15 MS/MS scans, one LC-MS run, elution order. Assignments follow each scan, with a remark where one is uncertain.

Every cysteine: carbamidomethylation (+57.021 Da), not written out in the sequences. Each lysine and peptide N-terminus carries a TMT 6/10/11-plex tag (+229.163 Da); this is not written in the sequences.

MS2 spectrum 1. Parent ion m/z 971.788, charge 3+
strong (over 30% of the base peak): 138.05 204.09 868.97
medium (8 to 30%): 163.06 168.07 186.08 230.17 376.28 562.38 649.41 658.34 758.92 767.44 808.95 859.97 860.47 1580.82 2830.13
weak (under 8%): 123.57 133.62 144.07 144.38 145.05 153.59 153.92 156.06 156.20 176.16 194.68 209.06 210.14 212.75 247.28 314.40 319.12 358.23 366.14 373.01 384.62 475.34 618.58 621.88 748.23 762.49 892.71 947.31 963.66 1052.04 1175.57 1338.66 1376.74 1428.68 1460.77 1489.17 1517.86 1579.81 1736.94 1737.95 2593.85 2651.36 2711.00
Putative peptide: QGQDN[+1378.4757]LSSVK picked at isotope +1
Conf.: high, 90%
Formula: C111[13C]8H200N18[15N]2O62 | Intensity explained: 67% | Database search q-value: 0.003 | Taxon: Homo sapiens
Fragment ions: 138.05 -> HexNAc fragment oxonium, 144.07 -> HexNAc fragment oxonium, 168.07 -> HexNAc-2H2O oxonium, 186.08 -> HexNAc-H2O oxonium, 204.09 -> HexNAc oxonium, 230.17 -> whole tag, 358.23 -> b1, 366.14 -> HexHexNAc oxonium, 376.28 -> y1, 475.34 -> y2, 562.38 -> y3, 649.41 -> y4, 658.34 -> b4, 762.49 -> y5, 767.44 -> Y0(2+), 868.97 -> Y1(2+), 1736.94 -> Y1, 1737.95 -> Y1+i

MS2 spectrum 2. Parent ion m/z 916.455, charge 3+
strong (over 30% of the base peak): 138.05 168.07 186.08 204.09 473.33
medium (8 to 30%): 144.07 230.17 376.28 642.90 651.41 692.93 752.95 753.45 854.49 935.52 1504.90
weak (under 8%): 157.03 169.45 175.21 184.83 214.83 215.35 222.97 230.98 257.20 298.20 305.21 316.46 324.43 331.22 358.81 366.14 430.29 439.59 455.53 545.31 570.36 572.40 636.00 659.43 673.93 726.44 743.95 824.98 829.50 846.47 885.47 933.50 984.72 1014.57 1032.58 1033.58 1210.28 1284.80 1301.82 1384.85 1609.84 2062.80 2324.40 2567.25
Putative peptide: TVNVSVPK carrying about 1445 Da of N-glycan of unsettled composition, taking the precursor as the M+1 isotope peak
Conf.: high, 90%
Fragment ions: 138.05 -> HexNAc fragment oxonium, 144.07 -> HexNAc fragment oxonium, 168.07 -> HexNAc-2H2O oxonium, 186.08 -> HexNAc-H2O oxonium, 204.09 -> HexNAc oxonium, 230.17 -> whole tag, 331.22 -> b1, 366.14 -> HexHexNAc oxonium, 376.28 -> y1, 430.29 -> b2, 473.33 -> y2, 572.40 -> y3, 651.41 -> Y0(2+), 659.43 -> y4, 752.95 -> Y1(2+), 753.45 -> Y1(2+)+i, 829.50 -> b6, 854.49 -> Y2(2+), 935.52 -> Y3(2+), 1301.82 -> Y0, 1504.90 -> Y1

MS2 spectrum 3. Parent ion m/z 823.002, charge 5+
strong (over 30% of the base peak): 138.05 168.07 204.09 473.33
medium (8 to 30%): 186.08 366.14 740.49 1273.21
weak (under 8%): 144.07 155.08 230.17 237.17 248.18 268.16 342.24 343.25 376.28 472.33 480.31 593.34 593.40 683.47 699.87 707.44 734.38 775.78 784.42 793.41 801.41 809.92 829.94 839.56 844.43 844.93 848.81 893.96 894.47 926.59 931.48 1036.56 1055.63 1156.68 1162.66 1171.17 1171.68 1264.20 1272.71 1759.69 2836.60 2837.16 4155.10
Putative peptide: LHINHNNLTESVGPLPK plus an N-glycan near 1769 Da; its composition is open, taking the precursor as the M+1 isotope peak
Conf.: high, 90%
Fragment ions: 138.05 -> HexNAc fragment oxonium, 144.07 -> HexNAc fragment oxonium, 155.08 -> int. GP, 168.07 -> HexNAc-2H2O oxonium, 186.08 -> HexNAc-H2O oxonium, 204.09 -> HexNAc oxonium, 230.17 -> whole tag, 237.17 -> y2(2+), 268.16 -> int. GPL, 342.24 -> y4(2+), 343.25 -> b1, 366.14 -> HexHexNAc oxonium, 376.28 -> y1, 473.33 -> y2, 480.31 -> b2, 593.34 -> b8(2+), 593.40 -> b3, 683.47 -> y4, 699.87 -> b10-17(2+), 707.44 -> b4, 740.49 -> y5, 829.94 -> b13(2+), 839.56 -> y6, 848.81 -> Y1(3+), 926.59 -> y7, 1055.63 -> y8, 1156.68 -> y9, 1171.17 -> Y0(2+), 1171.68 -> Y0(2+)+i, 1272.71 -> Y1(2+), 1273.21 -> Y1(2+)+i

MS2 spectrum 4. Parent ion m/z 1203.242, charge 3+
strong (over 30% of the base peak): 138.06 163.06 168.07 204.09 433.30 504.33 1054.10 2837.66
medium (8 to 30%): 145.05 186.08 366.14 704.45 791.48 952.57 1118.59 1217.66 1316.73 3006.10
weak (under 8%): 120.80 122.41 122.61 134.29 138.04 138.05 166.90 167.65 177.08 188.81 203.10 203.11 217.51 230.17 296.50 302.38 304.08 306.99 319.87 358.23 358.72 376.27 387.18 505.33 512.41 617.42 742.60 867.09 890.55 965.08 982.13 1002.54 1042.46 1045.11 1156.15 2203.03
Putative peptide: QSN[+1702.5813]GSIVVVSSLAGK picked at isotope +1
Conf.: high, 90%
Formula: C141[13C]8H254N22[15N]2O76 | Intensity explained: 65% | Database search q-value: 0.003 | Taxon: Homo sapiens
Fragment ions: 138.06 -> HexNAc fragment oxonium, 168.07 -> HexNAc-2H2O oxonium, 186.08 -> HexNAc-H2O oxonium, 204.09 -> HexNAc oxonium, 230.17 -> whole tag, 358.23 -> b1, 366.14 -> HexHexNAc oxonium, 376.27 -> y1, 433.30 -> y2, 504.33 -> y3, 617.42 -> y4, 704.45 -> y5, 791.48 -> y6, 890.55 -> y7, 952.57 -> Y0(2+), 1054.10 -> Y1(2+)

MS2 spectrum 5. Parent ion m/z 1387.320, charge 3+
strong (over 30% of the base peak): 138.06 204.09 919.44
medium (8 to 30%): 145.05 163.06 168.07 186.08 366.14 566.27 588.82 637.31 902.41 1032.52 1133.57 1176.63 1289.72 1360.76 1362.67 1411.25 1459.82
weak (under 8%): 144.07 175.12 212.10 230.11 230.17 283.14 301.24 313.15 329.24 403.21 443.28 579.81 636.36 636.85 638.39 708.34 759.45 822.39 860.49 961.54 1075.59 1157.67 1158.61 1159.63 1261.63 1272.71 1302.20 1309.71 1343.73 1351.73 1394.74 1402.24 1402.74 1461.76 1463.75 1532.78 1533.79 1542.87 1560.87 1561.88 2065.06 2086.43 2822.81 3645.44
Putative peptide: VN[+1540.5285]LTTNTIAVTQTLPNAAYNNR picked at isotope +1
Conf.: high, 90%
Formula: C168[13C]4H285N34[15N]O82 | Intensity explained: 73% | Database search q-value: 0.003 | Taxon: Homo sapiens
Fragment ions: 138.06 -> HexNAc fragment oxonium, 144.07 -> HexNAc fragment oxonium, 168.07 -> HexNAc-2H2O oxonium, 175.12 -> y1, 186.08 -> HexNAc-H2O oxonium, 204.09 -> HexNAc oxonium, 212.10 -> int. PN, 230.11 -> int. TQ, 230.17 -> whole tag, 283.14 -> int. PNA, 301.24 -> a1, 329.24 -> b1, 366.14 -> HexHexNAc oxonium, 403.21 -> y3, 443.28 -> b2, 566.27 -> y4, 637.31 -> y5, 708.34 -> y6, 822.39 -> y7, 902.41 -> y8-17, 919.44 -> y8, 1032.52 -> y9, 1133.57 -> y10, 1157.67 -> b9, 1261.63 -> y11, 1309.71 -> Y0(2+), 1362.67 -> y12, 1411.25 -> Y1(2+), 1461.76 -> y13, 1532.78 -> y14, 1533.79 -> y14+i

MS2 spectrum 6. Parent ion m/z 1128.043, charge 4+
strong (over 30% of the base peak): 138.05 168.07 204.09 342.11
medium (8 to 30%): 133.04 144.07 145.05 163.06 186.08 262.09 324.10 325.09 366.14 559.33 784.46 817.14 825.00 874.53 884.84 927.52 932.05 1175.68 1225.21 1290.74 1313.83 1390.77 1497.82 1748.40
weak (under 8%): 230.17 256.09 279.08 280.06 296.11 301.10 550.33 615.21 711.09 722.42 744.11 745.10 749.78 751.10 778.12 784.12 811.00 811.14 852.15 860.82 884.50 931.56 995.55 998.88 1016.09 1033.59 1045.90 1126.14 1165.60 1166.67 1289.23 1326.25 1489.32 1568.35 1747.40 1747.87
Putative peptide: unidentified

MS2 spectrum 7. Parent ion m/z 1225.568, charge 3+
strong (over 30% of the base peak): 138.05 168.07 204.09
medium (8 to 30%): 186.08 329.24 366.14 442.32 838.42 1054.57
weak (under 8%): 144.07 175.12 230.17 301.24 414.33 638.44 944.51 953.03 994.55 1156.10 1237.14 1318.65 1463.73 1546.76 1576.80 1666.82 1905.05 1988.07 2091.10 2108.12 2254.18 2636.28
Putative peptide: VLPVN[+1768.6395]VTDYCQLVR picked at isotope +1
Conf.: high, 90%
Formula: C150[13C]4H254N25[15N]O73S | Intensity explained: 95% | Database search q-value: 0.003 | Taxon: Homo sapiens
Fragment ions: 138.05 -> HexNAc fragment oxonium, 144.07 -> HexNAc fragment oxonium, 168.07 -> HexNAc-2H2O oxonium, 175.12 -> y1, 186.08 -> HexNAc-H2O oxonium, 204.09 -> HexNAc oxonium, 230.17 -> whole tag, 301.24 -> a1, 329.24 -> b1, 366.14 -> HexHexNAc oxonium, 414.33 -> a2, 442.32 -> b2, 638.44 -> b4, 838.42 -> y6, 953.03 -> Y0(2+), 1054.57 -> Y1(2+), 1156.10 -> Y2(2+), 1237.14 -> Y3(2+), 1463.73 -> y12, 1576.80 -> y13, 1905.05 -> Y0, 2108.12 -> Y1, 2254.18 -> Y1+Fuc

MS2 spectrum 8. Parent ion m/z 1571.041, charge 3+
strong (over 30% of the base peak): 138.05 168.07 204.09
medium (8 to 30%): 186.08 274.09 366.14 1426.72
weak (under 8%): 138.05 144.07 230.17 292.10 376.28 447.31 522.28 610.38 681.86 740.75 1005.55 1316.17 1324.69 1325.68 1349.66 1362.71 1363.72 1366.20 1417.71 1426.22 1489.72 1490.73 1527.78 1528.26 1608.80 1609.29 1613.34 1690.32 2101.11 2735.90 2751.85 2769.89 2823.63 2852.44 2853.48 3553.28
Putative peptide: YELRVDLEDFENNTAYAK, glycosylated (about 2061 Da of glycan, composition uncertain), taking the precursor as the M+2 isotope peak
Conf.: high, 90%
Fragment ions: 138.05 -> HexNAc fragment oxonium, 144.07 -> HexNAc fragment oxonium, 168.07 -> HexNAc-2H2O oxonium, 186.08 -> HexNAc-H2O oxonium, 204.09 -> HexNAc oxonium, 230.17 -> whole tag, 366.14 -> HexHexNAc oxonium, 376.28 -> y1, 447.31 -> y2, 522.28 -> b2, 610.38 -> y3, 681.86 -> b9(2+), 1005.55 -> b6, 1324.69 -> Y0(2+), 1362.71 -> b9, 1363.72 -> b9+i, 1426.22 -> Y1(2+), 1426.72 -> Y1(2+)+i, 1527.78 -> Y2(2+), 1608.80 -> Y3(2+)

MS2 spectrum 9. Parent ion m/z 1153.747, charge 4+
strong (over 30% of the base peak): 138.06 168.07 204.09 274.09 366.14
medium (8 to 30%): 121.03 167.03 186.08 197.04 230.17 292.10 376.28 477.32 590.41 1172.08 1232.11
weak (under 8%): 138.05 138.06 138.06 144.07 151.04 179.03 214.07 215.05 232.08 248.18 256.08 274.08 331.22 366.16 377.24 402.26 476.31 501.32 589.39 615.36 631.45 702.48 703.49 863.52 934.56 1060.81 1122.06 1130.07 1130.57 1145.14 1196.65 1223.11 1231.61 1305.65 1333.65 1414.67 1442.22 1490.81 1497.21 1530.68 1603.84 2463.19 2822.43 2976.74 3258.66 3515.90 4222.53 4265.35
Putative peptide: TAVNCSSDFDACLITK with an N-glycan of about 2352 Da, composition not settled
Conf.: high, 90%
Fragment ions: 138.06 -> HexNAc fragment oxonium, 144.07 -> HexNAc fragment oxonium, 168.07 -> HexNAc-2H2O oxonium, 186.08 -> HexNAc-H2O oxonium, 204.09 -> HexNAc oxonium, 230.17 -> whole tag, 274.09 -> NeuAc-H2O oxonium, 292.10 -> NeuAc oxonium, 331.22 -> b1, 366.14 -> HexHexNAc oxonium, 376.28 -> y1, 402.26 -> b2, 477.32 -> y2, 501.32 -> b3, 590.41 -> y3, 615.36 -> b4, 703.49 -> y4, 863.52 -> y5, 934.56 -> y6, 1130.57 -> Y0(2+), 1196.65 -> y8, 1232.11 -> Y1(2+), 1333.65 -> Y2(2+), 1414.67 -> Y3(2+)

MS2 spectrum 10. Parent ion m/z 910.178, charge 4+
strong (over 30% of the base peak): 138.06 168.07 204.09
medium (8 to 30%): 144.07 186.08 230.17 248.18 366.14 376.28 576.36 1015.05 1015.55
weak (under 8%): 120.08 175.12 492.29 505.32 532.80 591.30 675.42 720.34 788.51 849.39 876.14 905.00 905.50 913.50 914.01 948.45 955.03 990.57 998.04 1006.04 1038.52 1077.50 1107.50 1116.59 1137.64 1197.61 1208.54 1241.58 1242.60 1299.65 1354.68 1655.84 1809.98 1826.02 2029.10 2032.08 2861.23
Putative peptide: NMTLFSDLVAEK, glycosylated (about 1810 Da of glycan, composition uncertain), taking the precursor as the M+2 isotope peak
Conf.: high, 90%
Fragment ions: 120.08 -> Imm-F, 138.06 -> HexNAc fragment oxonium, 144.07 -> HexNAc fragment oxonium, 168.07 -> HexNAc-2H2O oxonium, 186.08 -> HexNAc-H2O oxonium, 204.09 -> HexNAc oxonium, 230.17 -> whole tag, 366.14 -> HexHexNAc oxonium, 376.28 -> y1, 505.32 -> y2, 576.36 -> y3, 675.42 -> y4, 788.51 -> y5, 913.50 -> Y0(2+), 914.01 -> Y0(2+)+i, 990.57 -> y7, 1015.05 -> Y1(2+), 1015.55 -> Y1(2+)+i, 1038.52 -> b7, 1116.59 -> Y2(2+), 1137.64 -> y8, 1197.61 -> Y3(2+), 1826.02 -> Y0, 2029.10 -> Y1

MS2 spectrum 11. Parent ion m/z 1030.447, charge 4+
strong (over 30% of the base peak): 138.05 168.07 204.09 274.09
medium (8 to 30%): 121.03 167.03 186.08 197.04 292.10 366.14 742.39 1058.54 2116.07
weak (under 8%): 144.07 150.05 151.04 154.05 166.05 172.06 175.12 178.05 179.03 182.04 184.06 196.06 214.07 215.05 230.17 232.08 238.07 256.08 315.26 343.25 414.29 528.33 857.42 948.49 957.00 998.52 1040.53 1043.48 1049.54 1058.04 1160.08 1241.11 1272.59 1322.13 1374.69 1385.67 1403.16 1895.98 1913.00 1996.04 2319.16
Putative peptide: LAN[+2204.7724]LTQGEDQYYLR picked at isotope +1
Conf.: high, 90%
Formula: C166[13C]4H270N27[15N]O88 | Intensity explained: 82% | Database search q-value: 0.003 | Taxon: Homo sapiens
Fragment ions: 138.05 -> HexNAc fragment oxonium, 144.07 -> HexNAc fragment oxonium, 168.07 -> HexNAc-2H2O oxonium, 175.12 -> y1, 186.08 -> HexNAc-H2O oxonium, 204.09 -> HexNAc oxonium, 230.17 -> whole tag, 274.09 -> NeuAc-H2O oxonium, 292.10 -> NeuAc oxonium, 315.26 -> a1, 343.25 -> b1, 366.14 -> HexHexNAc oxonium, 414.29 -> b2, 528.33 -> b3, 742.39 -> y5, 857.42 -> y6, 957.00 -> Y0(2+), 1043.48 -> y8, 1058.54 -> Y1(2+), 1160.08 -> Y2(2+), 1241.11 -> Y3(2+), 1272.59 -> y10, 1322.13 -> Y4(2+), 1385.67 -> y11, 1403.16 -> Y5(2+), 1913.00 -> Y0, 2116.07 -> Y1, 2319.16 -> Y2

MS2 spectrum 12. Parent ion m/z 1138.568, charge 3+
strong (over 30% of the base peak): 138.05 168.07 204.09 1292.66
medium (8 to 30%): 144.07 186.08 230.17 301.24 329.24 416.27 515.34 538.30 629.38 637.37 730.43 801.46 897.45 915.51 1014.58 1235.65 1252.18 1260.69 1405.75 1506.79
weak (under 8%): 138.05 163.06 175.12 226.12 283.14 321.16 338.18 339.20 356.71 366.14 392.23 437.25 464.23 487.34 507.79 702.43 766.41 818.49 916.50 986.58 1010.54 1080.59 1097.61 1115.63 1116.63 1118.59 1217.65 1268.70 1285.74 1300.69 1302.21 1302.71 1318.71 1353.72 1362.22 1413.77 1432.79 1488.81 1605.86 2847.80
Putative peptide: VSVNTAN[+892.3172]VTLGPQLMEVTVYR picked at isotope +1
Conf.: high, 90%
Formula: C142[13C]4H243N30[15N]O59S | Intensity explained: 90% | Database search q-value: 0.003 | Taxon: Homo sapiens
Fragment ions: 138.05 -> HexNAc fragment oxonium, 144.07 -> HexNAc fragment oxonium, 168.07 -> HexNAc-2H2O oxonium, 175.12 -> y1, 186.08 -> HexNAc-H2O oxonium, 204.09 -> HexNAc oxonium, 226.12 -> int. PQ, 230.17 -> whole tag, 283.14 -> int. GPQ, 301.24 -> a1, 321.16 -> y2-17, 329.24 -> b1, 338.18 -> y2, 339.20 -> int. PQL, 366.14 -> HexHexNAc oxonium, 416.27 -> b2, 437.25 -> y3, 487.34 -> a3, 515.34 -> b3, 538.30 -> y4, 629.38 -> b4, 637.37 -> y5, 702.43 -> a5, 730.43 -> b5, 766.41 -> y6, 801.46 -> b6, 897.45 -> y7, 915.51 -> b7, 986.58 -> a8, 1010.54 -> y8, 1014.58 -> b8, 1097.61 -> b9-18, 1115.63 -> b9, 1116.63 -> b9+i, 1235.65 -> y10, 1260.69 -> Y0(2+), 1268.70 -> b11-17, 1285.74 -> b11, 1292.66 -> y11, 1362.22 -> Y1(2+), 1405.75 -> y12, 1506.79 -> y13, 1605.86 -> y14

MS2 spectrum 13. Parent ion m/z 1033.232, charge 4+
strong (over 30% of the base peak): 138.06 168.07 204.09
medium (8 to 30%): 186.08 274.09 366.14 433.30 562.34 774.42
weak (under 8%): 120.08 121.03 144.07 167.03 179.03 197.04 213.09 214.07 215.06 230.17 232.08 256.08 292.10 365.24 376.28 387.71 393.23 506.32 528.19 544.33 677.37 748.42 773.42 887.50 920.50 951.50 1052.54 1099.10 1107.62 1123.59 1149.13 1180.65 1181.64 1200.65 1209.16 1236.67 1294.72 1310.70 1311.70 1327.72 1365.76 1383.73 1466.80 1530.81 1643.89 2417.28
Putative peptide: YLGN[+1913.6770]ATAIFFLPDEGK picked at isotope +2
Conf.: high, 90%
Formula: C172[13C]8H281N25[15N]2O81 | Intensity explained: 90% | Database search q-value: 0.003 | Taxon: Homo sapiens
Fragment ions: 120.08 -> Imm-F, 138.06 -> HexNAc fragment oxonium, 144.07 -> HexNAc fragment oxonium, 168.07 -> HexNAc-2H2O oxonium, 186.08 -> HexNAc-H2O oxonium, 204.09 -> HexNAc oxonium, 213.09 -> int. PD, 230.17 -> whole tag, 274.09 -> NeuAc-H2O oxonium, 292.10 -> NeuAc oxonium, 365.24 -> a1, 366.14 -> HexHexNAc oxonium, 376.28 -> y1, 387.71 -> y5(2+), 393.23 -> b1, 433.30 -> y2, 506.32 -> b2, 528.19 -> Hex2HexNAc oxonium, 544.33 -> y3-18, 562.34 -> y3, 748.42 -> b5, 774.42 -> y5, 887.50 -> y6, 920.50 -> b7, 1107.62 -> Y0(2+), 1180.65 -> b9, 1181.64 -> y8, 1209.16 -> Y1(2+), 1294.72 -> y9, 1310.70 -> b10-17, 1311.70 -> b10-17+i, 1327.72 -> b10, 1365.76 -> y10, 1466.80 -> y11

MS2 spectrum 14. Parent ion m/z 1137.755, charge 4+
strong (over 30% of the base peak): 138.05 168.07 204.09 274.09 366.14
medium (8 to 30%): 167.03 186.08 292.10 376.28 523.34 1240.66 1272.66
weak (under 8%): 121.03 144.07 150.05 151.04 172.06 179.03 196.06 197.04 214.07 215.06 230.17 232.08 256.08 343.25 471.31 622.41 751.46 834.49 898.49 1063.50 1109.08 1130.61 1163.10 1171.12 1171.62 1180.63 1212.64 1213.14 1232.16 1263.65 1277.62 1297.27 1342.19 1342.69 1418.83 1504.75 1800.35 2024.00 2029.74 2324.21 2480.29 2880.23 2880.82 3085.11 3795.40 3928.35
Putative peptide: LGACN[+2204.7724]DTLQQLM[+15.9949]EVFK picked at isotope +2
Conf.: high, 90%
Formula: C180[13C]8H307N29[15N]2O92S2 | Intensity explained: 82% | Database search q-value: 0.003 | Taxon: Homo sapiens
Fragment ions: 138.05 -> HexNAc fragment oxonium, 144.07 -> HexNAc fragment oxonium, 168.07 -> HexNAc-2H2O oxonium, 186.08 -> HexNAc-H2O oxonium, 204.09 -> HexNAc oxonium, 230.17 -> whole tag, 274.09 -> NeuAc-H2O oxonium, 292.10 -> NeuAc oxonium, 343.25 -> b1, 366.14 -> HexHexNAc oxonium, 376.28 -> y1, 471.31 -> b3, 523.34 -> y2, 622.41 -> y3, 751.46 -> y4, 834.49 -> y5-64, 898.49 -> y5, 1171.12 -> Y0(2+), 1171.62 -> Y0(2+)+i, 1272.66 -> Y1(2+)

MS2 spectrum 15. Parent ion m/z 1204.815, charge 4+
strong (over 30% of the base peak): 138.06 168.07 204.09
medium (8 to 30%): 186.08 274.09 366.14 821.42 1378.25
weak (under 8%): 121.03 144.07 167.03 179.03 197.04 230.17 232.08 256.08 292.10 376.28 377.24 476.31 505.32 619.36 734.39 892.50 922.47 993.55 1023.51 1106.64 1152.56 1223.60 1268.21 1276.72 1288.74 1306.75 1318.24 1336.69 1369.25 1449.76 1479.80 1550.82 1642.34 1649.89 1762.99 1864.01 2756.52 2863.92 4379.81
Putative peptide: FVNVTIVTILAETTSDNEK with an N-glycan of about 2264 Da, composition not settled
Conf.: high, 90%
Fragment ions: 138.06 -> HexNAc fragment oxonium, 144.07 -> HexNAc fragment oxonium, 168.07 -> HexNAc-2H2O oxonium, 186.08 -> HexNAc-H2O oxonium, 204.09 -> HexNAc oxonium, 230.17 -> whole tag, 366.14 -> HexHexNAc oxonium, 376.28 -> y1, 377.24 -> b1, 476.31 -> b2, 505.32 -> y2, 619.36 -> y3, 734.39 -> y4, 821.42 -> y5, 922.47 -> y6, 1023.51 -> y7, 1152.56 -> y8, 1223.60 -> y9, 1276.72 -> Y0(2+), 1336.69 -> y10, 1378.25 -> Y1(2+), 1449.76 -> y11, 1479.80 -> Y2(2+), 1550.82 -> y12, 1649.89 -> y13, 1762.99 -> y14, 1864.01 -> y15

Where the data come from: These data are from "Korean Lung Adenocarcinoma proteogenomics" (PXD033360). Sample species: Homo sapiens. The digesting enzyme was trypsin. Instrument = Q Exactive; fragmentation = HCD.